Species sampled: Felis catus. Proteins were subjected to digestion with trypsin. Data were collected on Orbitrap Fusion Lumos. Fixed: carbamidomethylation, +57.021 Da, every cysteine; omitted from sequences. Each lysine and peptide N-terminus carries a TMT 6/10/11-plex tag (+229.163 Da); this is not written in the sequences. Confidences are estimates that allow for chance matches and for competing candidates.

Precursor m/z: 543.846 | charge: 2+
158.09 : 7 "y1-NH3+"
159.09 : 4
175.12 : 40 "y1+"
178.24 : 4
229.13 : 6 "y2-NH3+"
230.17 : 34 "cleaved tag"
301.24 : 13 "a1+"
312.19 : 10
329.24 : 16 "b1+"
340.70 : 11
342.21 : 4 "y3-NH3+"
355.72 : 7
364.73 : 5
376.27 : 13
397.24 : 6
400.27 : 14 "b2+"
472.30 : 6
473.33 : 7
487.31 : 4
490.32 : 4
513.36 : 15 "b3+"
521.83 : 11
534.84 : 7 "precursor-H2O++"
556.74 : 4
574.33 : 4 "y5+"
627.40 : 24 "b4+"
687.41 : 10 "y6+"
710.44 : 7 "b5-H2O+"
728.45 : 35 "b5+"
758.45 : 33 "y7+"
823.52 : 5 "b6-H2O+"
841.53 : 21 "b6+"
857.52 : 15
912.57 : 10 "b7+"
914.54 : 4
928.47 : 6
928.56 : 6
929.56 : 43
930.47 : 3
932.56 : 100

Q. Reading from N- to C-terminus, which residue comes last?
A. Arginine, symbol R.

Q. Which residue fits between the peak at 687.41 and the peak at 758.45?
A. The step is 71.04; alanine (A) has residue mass 71.04 and matches it.

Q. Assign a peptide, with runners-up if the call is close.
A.
* VALNTLAR - near certain, 99%

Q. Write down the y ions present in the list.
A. y1, y5, y6 and y7.

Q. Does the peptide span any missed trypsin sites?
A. There are none.

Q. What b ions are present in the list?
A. b1, b2, b3, b4, b5, b6 and b7.